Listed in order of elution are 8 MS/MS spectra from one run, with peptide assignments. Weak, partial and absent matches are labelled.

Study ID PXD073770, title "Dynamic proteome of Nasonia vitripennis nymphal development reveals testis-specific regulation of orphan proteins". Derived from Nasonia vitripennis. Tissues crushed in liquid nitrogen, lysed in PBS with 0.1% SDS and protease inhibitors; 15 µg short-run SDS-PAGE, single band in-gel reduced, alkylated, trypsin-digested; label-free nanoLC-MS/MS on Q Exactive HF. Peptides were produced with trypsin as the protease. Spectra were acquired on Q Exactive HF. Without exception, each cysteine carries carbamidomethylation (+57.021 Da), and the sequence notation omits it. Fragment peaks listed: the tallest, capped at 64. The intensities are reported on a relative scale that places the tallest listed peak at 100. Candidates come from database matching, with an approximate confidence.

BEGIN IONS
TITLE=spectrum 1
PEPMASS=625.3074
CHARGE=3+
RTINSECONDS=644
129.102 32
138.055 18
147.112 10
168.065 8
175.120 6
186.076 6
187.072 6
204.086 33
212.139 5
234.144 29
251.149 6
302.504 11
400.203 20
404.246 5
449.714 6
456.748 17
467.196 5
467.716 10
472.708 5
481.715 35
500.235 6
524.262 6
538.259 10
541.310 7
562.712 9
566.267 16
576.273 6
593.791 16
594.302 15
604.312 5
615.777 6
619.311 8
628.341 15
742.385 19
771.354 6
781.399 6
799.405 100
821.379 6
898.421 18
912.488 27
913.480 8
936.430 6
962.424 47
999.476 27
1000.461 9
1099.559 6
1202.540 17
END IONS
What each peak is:
147.112	y1
234.144	y2
404.246	y4
541.310	y5
628.341	y6
742.385	y7
799.405	y8
400.203	y8^2+
912.488	y9
456.748	y9^2+
962.424	b9
481.715	b9^2+
538.259	b10^2+
771.354	b15^2+
129.102	y1-18
781.399	y8-18
212.139	b2-64
898.421	b9-64
472.708	b9-18^2+
187.072	int. GE
Putative peptide: M[Oxidation]KKGDEAGEIGNSHAVSK
Estimated probability: 0.99
Chemical formula: C76H128N24O29S | Mass error: +0.2 ppm | Explained intensity: 60% | Stretches of unproven order: M1-E9

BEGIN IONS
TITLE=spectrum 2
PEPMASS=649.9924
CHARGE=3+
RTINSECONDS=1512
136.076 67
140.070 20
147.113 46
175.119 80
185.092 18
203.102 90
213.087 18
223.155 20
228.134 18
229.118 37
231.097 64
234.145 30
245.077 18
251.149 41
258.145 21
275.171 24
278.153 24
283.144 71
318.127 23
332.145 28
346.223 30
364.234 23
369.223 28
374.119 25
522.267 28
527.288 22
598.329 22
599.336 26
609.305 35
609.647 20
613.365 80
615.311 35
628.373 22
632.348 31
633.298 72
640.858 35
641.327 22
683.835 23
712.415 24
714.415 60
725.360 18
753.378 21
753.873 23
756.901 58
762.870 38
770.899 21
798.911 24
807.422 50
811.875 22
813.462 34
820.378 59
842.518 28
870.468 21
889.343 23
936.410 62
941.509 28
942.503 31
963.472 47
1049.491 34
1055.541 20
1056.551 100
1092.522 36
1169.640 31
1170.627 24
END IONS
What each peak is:
147.113	y1
275.171	y2
963.472	y8
1092.522	y9
753.378	y13^2+
258.145	y2-17
725.360	b7-18
753.873	y13^2+ M+1
Putative peptide: QSVQSVNIESTEDQKQK
Estimated probability: 0.90
Chemical formula: C79H134N24O33 | Mass error: +0.4 ppm | Explained intensity: 10% | Stretches of unproven order: Q1-Q4, S5-I8, S10-K15

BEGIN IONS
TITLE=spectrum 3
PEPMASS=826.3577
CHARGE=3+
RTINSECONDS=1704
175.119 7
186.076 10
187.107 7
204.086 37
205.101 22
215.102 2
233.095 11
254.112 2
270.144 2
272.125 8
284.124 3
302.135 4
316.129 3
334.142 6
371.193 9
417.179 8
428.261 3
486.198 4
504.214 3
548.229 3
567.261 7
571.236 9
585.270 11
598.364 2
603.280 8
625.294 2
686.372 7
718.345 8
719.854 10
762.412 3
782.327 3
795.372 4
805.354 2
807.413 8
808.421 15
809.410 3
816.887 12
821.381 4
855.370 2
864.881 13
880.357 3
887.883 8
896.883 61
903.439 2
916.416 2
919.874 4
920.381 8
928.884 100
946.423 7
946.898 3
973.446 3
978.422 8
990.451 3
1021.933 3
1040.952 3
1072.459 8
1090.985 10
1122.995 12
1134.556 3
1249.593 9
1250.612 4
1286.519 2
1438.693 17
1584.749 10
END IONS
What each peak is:
1286.519	y10
880.357	y15^2+
928.884	y16^2+
978.422	y17^2+
1021.933	y18^2+
1072.459	y19^2+
1122.995	y20^2+
233.095	b2
334.142	b3
718.345	b7
920.381	b17^2+
896.883	y16-64^2+
919.874	y16-18^2+
946.423	y17-64^2+
1090.985	y20-64^2+
316.129	b3-18
417.179	b4-18
504.214	b5-18
603.280	b6-18
205.101	a2
284.124	int. ATE-18
302.135	int. ATE
571.236	int. PGATED
Putative peptide: TMTTSVPGATEDSEEM[Oxidation]RESM[Oxidation]QK
Estimated probability: 0.90
Chemical formula: C96H161N27O43S3 | Mass error: +4.4 ppm | Explained intensity: 53% | Stretches of unproven order: T1-M2, G8-D12, S13-R17, E18-K22

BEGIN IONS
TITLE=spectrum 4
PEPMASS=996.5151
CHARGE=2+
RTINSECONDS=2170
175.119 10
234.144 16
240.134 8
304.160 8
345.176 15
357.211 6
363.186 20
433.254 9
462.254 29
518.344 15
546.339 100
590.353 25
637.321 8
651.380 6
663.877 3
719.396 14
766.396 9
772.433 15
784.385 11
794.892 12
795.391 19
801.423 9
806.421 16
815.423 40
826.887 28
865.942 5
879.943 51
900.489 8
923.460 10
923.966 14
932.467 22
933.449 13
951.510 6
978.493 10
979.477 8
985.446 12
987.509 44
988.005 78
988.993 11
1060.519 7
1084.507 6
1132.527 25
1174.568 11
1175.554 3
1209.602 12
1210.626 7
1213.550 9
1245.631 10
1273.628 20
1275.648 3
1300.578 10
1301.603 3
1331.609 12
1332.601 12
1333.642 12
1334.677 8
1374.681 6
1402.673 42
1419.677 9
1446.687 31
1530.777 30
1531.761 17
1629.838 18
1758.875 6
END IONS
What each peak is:
234.144	y2
363.186	y3
462.254	y4
590.353	y5
719.396	y6
1446.687	y12
433.254	b3
546.339	b4
772.433	b6
900.489	b7
1060.519	b8
1174.568	b9
1273.628	b10
637.321	b10^2+
1402.673	b11
1530.777	b12
1629.838	b13
815.423	b13^2+
1758.875	b14
879.943	b14^2+
923.460	b15^2+
345.176	y3-18
801.423	y7-17
1331.609	y11-18
1332.601	y11-17
806.421	b13-18^2+
518.344	a4
1245.631	a10
1374.681	a11
987.509	precursor-18^2+
988.005	precursor-17^2+
357.211	int. VEK
923.966	b15^2+ M+1
Putative peptide: RYLIPEQCNVEKVESK
Estimated probability: 0.99
Chemical formula: C86H142N24O28S | Mass error: +0.5 ppm | Explained intensity: 69% | Stretches of unproven order: R1-L3, P5-E6

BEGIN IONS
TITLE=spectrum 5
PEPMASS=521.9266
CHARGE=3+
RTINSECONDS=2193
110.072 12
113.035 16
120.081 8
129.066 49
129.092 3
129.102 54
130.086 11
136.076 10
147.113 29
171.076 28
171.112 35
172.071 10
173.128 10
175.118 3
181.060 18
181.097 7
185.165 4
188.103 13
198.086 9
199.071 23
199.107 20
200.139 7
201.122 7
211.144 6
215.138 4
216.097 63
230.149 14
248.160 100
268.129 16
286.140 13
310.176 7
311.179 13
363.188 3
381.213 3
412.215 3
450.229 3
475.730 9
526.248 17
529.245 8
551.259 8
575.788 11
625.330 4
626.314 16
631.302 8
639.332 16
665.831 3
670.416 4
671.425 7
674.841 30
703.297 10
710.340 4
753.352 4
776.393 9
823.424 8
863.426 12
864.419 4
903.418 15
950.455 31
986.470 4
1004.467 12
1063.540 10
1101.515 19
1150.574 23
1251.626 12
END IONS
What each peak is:
147.113	y1
248.160	y2
363.188	y3
526.248	y4
639.332	y5
776.393	y6
863.426	y7
950.455	y8
475.730	y8^2+
1063.540	y9
1150.574	y10
575.788	y10^2+
1251.626	y11
626.314	y11^2+
674.841	y12^2+
450.229	y12^3+
216.097	b2
129.102	y1-18
130.086	y1-17
230.149	y2-18
665.831	y12-18^2+
198.086	b2-18
199.071	b2-17
188.103	a2
171.112	int. PT-28
173.128	int. SL-28
181.097	int. PT-18
199.107	int. PT
201.122	int. SL
268.129	int. PTS-18
286.140	int. PTS
110.072	imm. H
136.076	imm. Y
Putative peptide: TNPTSLSSHLYDTK
Estimated probability: 0.99
Chemical formula: C67H106N18O25 | Mass error: +0.2 ppm | Explained intensity: 68% | Stretches of unproven order: T1-N2

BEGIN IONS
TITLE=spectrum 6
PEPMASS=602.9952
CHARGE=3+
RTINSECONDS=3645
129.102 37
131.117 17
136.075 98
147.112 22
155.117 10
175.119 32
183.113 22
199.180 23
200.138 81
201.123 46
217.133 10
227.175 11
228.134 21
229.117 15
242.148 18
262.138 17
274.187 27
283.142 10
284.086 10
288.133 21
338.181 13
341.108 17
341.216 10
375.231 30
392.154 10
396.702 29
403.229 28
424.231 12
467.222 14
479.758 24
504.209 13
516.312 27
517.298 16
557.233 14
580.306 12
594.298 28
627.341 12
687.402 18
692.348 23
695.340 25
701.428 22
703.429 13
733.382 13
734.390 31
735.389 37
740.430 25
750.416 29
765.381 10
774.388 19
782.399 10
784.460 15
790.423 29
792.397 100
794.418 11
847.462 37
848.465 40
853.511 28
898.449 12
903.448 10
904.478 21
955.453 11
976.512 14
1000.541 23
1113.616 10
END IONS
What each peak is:
147.112	y1
262.138	y2
517.298	y5
687.402	y7
1000.541	y10
1113.616	y11
790.423	y15^2+
228.134	b2
341.216	b3
129.102	y1-18
200.138	a2
Putative peptide: NLLESHIANQGLAAIDK
Estimated probability: 0.99
Chemical formula: C78H131N23O26 | Mass error: +0.1 ppm | Explained intensity: 19% | Stretches of unproven order: N1-L2, E4-H6, A8-Q10, G11-L12, A13-I15

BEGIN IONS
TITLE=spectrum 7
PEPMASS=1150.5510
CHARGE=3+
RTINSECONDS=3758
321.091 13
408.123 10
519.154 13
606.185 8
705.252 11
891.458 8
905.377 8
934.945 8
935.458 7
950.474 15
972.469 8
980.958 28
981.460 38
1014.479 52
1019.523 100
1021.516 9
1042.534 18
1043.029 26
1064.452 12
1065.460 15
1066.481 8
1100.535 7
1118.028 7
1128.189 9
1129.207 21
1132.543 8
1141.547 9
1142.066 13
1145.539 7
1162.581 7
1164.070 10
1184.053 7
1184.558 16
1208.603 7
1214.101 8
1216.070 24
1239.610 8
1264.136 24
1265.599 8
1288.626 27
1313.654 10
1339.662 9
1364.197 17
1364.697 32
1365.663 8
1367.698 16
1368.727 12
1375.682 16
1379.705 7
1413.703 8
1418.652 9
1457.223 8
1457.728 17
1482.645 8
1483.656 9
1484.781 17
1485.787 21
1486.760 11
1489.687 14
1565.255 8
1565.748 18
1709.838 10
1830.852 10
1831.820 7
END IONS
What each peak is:
1019.523	y10
1288.626	y13
1042.534	y22^2+
1164.070	y24^2+
1264.136	y26^2+
1313.654	y27^2+
1364.197	y28^2+
1413.703	y29^2+
1457.223	y30^2+
1565.255	y32^2+
321.091	b2
408.123	b3
1216.070	b24^2+
519.154	b4-18
606.185	b5-18
705.252	b6-18
905.377	b8-18
1129.207	precursor-64^3+
1043.029	y22^2+ M+1
1364.697	y28^2+ M+1
1457.728	y30^2+ M+1
1565.748	y32^2+ M+1
Putative peptide: [Acetyl]-MM[Oxidation]SESVTVTVQDGSRPAGAAKPGDPGQGSSFALR
Estimated probability: 0.70
Runners-up: [Acetyl]-M[Oxidation]MSESVTVTVQDGSRPAGAAKPGDPGQGSSFALR, probability 0.20
The fragments leave the site open.

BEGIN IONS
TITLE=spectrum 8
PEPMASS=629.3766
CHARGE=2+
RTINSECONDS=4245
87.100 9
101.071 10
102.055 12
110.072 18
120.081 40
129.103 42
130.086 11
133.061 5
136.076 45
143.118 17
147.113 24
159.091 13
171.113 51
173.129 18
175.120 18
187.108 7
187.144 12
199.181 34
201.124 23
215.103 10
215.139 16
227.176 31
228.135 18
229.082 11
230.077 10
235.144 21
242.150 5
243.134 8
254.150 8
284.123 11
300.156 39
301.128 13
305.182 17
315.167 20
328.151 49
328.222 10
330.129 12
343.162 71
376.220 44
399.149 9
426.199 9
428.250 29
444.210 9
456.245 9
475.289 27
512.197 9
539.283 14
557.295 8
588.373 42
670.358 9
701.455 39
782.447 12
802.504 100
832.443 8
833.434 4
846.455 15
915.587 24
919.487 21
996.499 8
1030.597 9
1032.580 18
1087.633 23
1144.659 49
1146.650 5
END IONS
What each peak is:
147.113	y1
305.182	y3
376.220	y4
475.289	y5
588.373	y6
701.455	y7
802.504	y8
915.587	y9
1087.633	y11
1144.659	y12
171.113	b2
228.135	b3
343.162	b4
456.245	b5
557.295	b6
129.103	y1-18
130.086	y1-17
539.283	b6-18
143.118	a2
315.167	a4
428.250	a5
187.144	int. IT-28
199.181	int. IL-28
215.139	int. IT
227.176	int. IL
230.077	int. GGD
328.222	int. ITI
Putative peptide: LGGDITILVAGTK
Estimated probability: 0.99
Chemical formula: C56H100N14O18 | Mass error: +3.7 ppm | Explained intensity: 59% | Stretches of unproven order: G11-T12